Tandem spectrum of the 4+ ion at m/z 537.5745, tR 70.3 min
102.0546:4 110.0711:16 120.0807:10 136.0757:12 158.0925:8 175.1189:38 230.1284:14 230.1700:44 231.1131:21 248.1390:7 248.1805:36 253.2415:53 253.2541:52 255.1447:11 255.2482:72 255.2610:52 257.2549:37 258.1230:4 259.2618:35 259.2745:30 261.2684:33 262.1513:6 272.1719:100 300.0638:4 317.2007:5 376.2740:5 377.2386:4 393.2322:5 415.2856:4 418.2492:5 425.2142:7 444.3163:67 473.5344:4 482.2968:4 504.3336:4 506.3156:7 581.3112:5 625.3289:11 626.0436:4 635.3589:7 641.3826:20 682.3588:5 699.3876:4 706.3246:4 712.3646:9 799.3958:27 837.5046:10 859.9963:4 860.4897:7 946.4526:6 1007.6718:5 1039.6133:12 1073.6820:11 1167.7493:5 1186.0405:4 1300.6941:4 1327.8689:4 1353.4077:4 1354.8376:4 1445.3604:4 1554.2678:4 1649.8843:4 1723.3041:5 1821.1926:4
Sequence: (tmt)-STYTK(tmt)PVPAK(tmt)DPR
Confidence: high, 99%
Mods: a TMT 6/10/11-plex tag on the N-terminus, a TMT 6/10/11-plex tag on K5 and a TMT 6/10/11-plex tag on K10; Molecular formula: C89[13C]12H166N21[15N]3O26; Matched intensity: 28%; Bond coverage: 8 of 12; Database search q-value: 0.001; Protein's organism: Mytilus galloprovincialis; Order not shown by the fragments: V7-D11
Fragment annotation:
136.0757,imm Y
158.0925,y1-NH3
175.1189,y1
230.1700,cleaved tag
255.1447,y2-NH3
272.1719,y2
317.2007,b1
418.2492,b2
506.3156,y7++
581.3112,b3
626.0436,b11+++
641.3826,PAK(tmt)D internal
682.3588,b4
837.5046,PVPAK(tmt)D internal
1039.6133,b5

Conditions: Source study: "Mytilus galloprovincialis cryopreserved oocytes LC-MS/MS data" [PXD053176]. The analysed material came from Mytilus galloprovincialis. Experimental condition: material: oocytes; multiplexed conditions: seawater control, DMSO 1.5 M, ethylene glycol 1.5 M, each cryoprotectant with flash freezing or monitored slow freezing; fraction: 7. Digestion: trypsin. Acquired on LTQ Orbitrap Elite.